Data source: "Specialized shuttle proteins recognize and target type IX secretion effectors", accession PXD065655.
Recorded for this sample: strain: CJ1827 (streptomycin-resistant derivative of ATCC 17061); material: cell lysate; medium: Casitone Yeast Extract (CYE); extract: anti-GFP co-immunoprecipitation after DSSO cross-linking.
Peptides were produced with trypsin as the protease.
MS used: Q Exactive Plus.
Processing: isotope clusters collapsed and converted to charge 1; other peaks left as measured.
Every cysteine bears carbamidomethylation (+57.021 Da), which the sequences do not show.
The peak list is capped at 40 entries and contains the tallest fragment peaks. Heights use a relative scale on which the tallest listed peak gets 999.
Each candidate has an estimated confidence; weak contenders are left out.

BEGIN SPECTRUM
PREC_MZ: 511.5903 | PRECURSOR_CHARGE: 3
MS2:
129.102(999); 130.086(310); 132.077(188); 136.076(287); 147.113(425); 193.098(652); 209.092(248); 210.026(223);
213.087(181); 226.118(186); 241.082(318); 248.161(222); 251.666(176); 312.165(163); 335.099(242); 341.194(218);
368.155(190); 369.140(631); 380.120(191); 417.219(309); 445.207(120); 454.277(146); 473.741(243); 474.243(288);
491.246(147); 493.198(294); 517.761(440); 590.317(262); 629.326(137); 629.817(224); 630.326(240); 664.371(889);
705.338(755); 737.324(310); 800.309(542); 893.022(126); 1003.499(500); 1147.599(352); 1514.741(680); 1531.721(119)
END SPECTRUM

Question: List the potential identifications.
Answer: QEQLSNKDVENTK (almost certain)

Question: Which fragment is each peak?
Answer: {"y1-H2O": 129.102, "y6": 705.338, "b3-NH3": 369.140, "y9++": 517.761, "y1": 147.113, "y10": 1147.599, "b2-NH3": 241.082, "y1-NH3": 130.086, "y7++": 417.219, "y8++": 474.243, "y5": 590.317, "y11-NH3++": 629.817, "y2": 248.161, "b3-H2O": 368.155, "y4": 491.246, "y11-H2O++": 629.326, "int(SNKD)": 445.207}

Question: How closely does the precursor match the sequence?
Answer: The calculated m/z equals 511.5899; accordingly, the error equals +0.8 ppm.